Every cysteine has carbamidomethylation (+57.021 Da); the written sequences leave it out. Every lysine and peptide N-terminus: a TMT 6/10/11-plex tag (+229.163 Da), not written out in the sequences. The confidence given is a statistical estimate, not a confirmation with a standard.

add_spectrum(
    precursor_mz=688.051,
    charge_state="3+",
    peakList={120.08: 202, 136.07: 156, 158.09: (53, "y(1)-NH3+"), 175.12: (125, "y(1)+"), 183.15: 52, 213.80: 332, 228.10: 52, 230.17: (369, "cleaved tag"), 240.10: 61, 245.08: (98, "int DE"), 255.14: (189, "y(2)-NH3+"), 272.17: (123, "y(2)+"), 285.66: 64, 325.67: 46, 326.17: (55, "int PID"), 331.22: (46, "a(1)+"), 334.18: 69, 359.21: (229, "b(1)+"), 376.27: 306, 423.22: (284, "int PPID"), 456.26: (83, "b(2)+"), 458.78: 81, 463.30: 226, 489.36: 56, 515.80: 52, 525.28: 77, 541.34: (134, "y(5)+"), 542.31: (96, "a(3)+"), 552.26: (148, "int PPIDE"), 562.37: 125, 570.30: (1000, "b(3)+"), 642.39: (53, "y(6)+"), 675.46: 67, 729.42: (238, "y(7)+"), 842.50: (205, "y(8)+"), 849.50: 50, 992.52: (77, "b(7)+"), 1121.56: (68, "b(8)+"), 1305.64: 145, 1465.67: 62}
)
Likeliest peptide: EPNPPIDEVISTGIVPR, 99%
Modifications: only the fixed ones
Matched intensity: 62%
Cleavages seen: 11 of 16
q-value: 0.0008
Observed mass: 2061.131 Da

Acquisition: The protease here was trypsin. The mass spectrometer was Q Exactive HF. Note that fragments of known charge are reported as if singly charged.